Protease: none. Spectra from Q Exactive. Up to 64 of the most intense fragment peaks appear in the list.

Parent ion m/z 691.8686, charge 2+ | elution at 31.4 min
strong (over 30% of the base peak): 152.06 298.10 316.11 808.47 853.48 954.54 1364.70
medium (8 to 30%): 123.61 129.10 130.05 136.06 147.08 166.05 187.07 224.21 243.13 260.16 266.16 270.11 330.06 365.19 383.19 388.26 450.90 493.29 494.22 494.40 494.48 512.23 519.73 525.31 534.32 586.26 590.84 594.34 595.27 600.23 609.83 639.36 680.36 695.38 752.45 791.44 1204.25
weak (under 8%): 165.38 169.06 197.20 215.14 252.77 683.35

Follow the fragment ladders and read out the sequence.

The precursor at m/z 691.8686, charge 2+, has a neutral mass of 1381.723 Da.

Series: y; read from: C-terminus; start: water plus a proton (19.018):
y1 147.08: +128.06 = Q
y2 260.16: +113.08 = L/I
y3 388.26: +128.10 = K
y4 525.31: +137.05 = H
y5 639.36: +114.05 = N
y6 752.45: +113.09 = L/I
y7 853.48: +101.03 = T
y8 954.54: +101.06 = T
From the final y ion to the full peptide (MH+): 428.19 = a stretch that the mass alone does not identify

b series, read from the N-terminus, starting from a proton (1.007):
b 187.07: +186.06 = a gap, perhaps W, or A + D, or E + G
b 316.11: +129.04 = E

From b 316.11, y 954.54 and the neutral mass: 113.09 = L/I

Combined: <186.06>ELTTLNHKLQ. These steps give only the mass of each gap. L stands for leucine or isoleucine, which have the same mass.

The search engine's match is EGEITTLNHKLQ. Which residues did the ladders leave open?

EG accounts for the 186.06 gap (calc. 186.064).
Total: 1381.720 Da calculated, 1381.723 Da from the precursor.

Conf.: 99%
Ion assignments:
- 147.08: y1
- 260.16: y2
- 388.26: y3
- 525.31: y4
- 639.36: y5
- 752.45: y6
- 853.48: y7
- 954.54: y8
- 534.32: y9^2
- 187.07: b2
- 316.11: b3
- 130.05: y1-17
- 243.13: y2-17
- 169.06: b2-18
- 298.10: b3-18
- 512.23: b5-18
- 609.83: b11-18^2
- 683.35: precursor-17^2
- 215.14: internal-IT
- 266.16: internal-HK
- 493.29: internal-LNHK